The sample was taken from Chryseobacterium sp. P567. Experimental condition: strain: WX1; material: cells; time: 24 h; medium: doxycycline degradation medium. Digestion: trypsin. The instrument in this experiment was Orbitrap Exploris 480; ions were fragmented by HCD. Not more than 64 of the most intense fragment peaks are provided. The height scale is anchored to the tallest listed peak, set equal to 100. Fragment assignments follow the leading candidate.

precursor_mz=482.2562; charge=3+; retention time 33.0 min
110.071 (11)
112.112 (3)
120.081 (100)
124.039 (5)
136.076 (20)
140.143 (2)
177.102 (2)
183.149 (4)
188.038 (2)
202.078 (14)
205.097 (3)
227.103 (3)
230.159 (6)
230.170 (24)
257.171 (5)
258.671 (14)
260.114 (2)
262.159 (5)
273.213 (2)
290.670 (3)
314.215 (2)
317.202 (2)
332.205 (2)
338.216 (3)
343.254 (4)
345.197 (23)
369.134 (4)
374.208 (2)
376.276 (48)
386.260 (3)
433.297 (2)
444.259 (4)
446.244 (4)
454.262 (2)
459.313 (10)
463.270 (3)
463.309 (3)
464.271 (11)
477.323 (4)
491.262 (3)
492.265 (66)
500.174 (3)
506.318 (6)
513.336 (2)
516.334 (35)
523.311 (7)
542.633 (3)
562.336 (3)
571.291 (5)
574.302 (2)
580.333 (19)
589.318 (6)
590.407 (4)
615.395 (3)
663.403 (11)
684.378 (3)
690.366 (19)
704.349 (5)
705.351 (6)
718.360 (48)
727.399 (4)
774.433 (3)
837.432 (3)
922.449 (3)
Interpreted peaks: immonium F (120.081); FG-CO internal (177.102); FG internal (205.097); PE internal (227.103); y2-CH4SO 2+ (230.159); intact tag (230.170); y3-CH4SO 2+ (258.671); y2 2+ (262.159); y3 2+ (290.670); a1 (317.202); b1 (345.197); y1 (376.276); y2-CH4SO (459.313); a2 (464.271); b2 (492.265); y3-CH4SO (516.334); y2 (523.311); y3 (580.333); b3 (589.318); y4-CH4SO (663.403); a4 (690.366); b4 (718.360); y4 (727.399); b6 (922.449)
Proposed sequence: [TMT6plex]-DFPEFGM[Oxidation]K[TMT6plex]
P(correct): 0.99
Mods: a TMT 6/10/11-plex tag on the N-terminus, oxidation on M7 and a TMT 6/10/11-plex tag on K8 | Elemental formula: C61[13C]8H103N11[15N]2O18S | Calculated mass: 1443.7474 Da | Cleavages seen: 7 of 7 | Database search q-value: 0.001 | Stretches of unproven order: none